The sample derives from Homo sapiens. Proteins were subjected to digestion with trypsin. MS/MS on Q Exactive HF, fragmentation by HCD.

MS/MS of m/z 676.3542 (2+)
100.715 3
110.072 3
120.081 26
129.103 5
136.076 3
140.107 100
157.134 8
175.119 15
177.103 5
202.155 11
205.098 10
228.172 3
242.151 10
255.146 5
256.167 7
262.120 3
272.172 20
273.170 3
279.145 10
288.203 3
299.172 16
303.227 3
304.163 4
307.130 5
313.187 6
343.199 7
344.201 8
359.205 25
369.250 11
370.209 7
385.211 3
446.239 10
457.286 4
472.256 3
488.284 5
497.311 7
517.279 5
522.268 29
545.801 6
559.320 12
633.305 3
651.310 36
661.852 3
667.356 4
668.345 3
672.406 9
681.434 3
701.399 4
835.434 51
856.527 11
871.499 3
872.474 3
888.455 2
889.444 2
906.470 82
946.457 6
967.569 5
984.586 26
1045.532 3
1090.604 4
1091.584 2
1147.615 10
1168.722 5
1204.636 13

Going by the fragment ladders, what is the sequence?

The uncharged mass of the precursor at m/z 676.3542 (2+) is 1350.694 Da.

y series, reading in from the C-terminus, initial value water plus a proton (19.018):
y1 175.119: +156.101 = R
y2 272.172: +97.053 = P
y3 359.205: +87.033 = S
y4 522.268: +163.063 = Y
y5 651.310: +129.042 = E
y 835.434: +184.124 = possibly A + L/I (order not shown)
y 906.470: +71.036 = A
y 1147.615: +241.145 = possibly L/I + Q (order not shown)
y 1204.636: +57.021 = G
MH+ exceeds the last y ion by 147.07, corresponding to F

b fragments, read from the N-terminus, starting with one proton (1.007):
b2 205.098: +204.091 = possibly F + G (order not shown)
b3 262.120: +57.022 = G
b 446.239: +184.119 = possibly A + L/I (order not shown)
b 517.279: +71.040 = A
b 701.399: +184.120 = possibly A + L/I (order not shown)

Putting the steps together: FGG(184.119 Da)A(184.120 Da)EYSPR. This is not a full sequence.

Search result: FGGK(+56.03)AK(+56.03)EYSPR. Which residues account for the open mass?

- K(+56.03): calculated 184.121, observed 184.119
- K(+56.03): calculated 184.121, observed 184.120
Its calculated mass is 1350.693 Da, and the precursor gives 1350.694.

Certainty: 90%
Matched peaks: 906.470 (y7+), 835.434 (y6+), 651.310 (y5+), 522.268 (y4+), 120.081 (Imm-F), 359.205 (y3+), 272.172 (y2+), 299.172 (int GGK(+56.03)), 175.119 (y1+), 1204.636 (y10+), 446.239 (b4+), 1147.615 (y9+), 205.098 (b2+), 242.151 (int GK(+56.03)), 497.311 (int GK(+56.03)AK(+56.03)), 370.209 (int GGK(+56.03)A), 256.167 (int K(+56.03)A), 313.187 (int GK(+56.03)A), 545.801 (y8++), 177.103 (a2+), 517.279 (b5+), 255.146 (y2-NH3+), 667.356 (precursor-H2O++), 701.399 (b6+), 385.211 (int AK(+56.03)E), 228.172 (int K(+56.03)A-CO), 136.076 (Imm-Y), 262.120 (b3+), 633.305 (y5-H2O+), 889.444 (y7-NH3+), 888.455 (y7-H2O+)